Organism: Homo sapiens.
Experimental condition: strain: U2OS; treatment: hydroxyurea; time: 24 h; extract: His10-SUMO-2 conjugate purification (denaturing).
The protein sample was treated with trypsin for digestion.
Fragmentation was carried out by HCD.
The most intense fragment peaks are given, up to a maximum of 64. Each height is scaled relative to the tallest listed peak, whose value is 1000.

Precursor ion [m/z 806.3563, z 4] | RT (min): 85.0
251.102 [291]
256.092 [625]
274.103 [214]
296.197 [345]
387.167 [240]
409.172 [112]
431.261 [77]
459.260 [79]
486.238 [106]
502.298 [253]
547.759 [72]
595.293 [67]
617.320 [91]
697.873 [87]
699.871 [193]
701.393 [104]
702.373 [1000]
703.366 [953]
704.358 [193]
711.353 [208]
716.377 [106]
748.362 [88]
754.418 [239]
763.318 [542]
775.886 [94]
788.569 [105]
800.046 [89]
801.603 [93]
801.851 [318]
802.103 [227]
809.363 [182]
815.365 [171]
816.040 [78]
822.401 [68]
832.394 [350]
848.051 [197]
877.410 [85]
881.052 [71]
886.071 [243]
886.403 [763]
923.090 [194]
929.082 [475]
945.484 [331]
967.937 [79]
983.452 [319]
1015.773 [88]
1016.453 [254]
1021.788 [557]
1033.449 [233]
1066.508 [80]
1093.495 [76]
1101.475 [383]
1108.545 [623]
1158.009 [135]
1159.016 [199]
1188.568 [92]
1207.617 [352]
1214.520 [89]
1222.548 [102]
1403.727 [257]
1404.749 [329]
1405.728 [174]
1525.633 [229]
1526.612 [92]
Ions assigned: 431.261 -> y(5) | 502.298 -> y(6) +A | 617.320 -> y(7) +D | 748.362 -> y(8) +M | 877.410 -> y(9) +E | 1525.633 -> y(14) | 763.318 -> y(14) 2+ | 1101.475 -> y(20) 2+ | 1158.009 -> y(21) 2+ +I | 848.051 -> y(23) 3+ +VQ | 886.071 -> y(24) 3+ +N | 929.082 -> y(25) 3+ +E | 983.452 -> y(26) 3+ +Y | 1021.788 -> y(27) 3+ +D | 274.103 -> b(3) +GTD | 256.092 -> b(3)-H2O | 801.603 -> precursor-H2O 4+ | 801.851 -> precursor-NH3 4+ | 802.103 -> precursor-NH3 4+ M+1 | 886.403 -> y(24) 3+ M+1
Rank 1: GTDYENVQIHMGTIHPEFC[Carbamidomethyl]DEMDAGGLGK via the M+1 peak - fairly high
Theoretical neutral mass: 3220.3900 Da; Share of listed intensity explained: 39%; Bonds covered: 13 of 28; Protein match: Chromosome alignment-maintaining phosphoprotein 1 (CHAMP1, Q96JM3); Protein positions: 23-51; Neutral mass: 3221.396 Da (M+1 peak)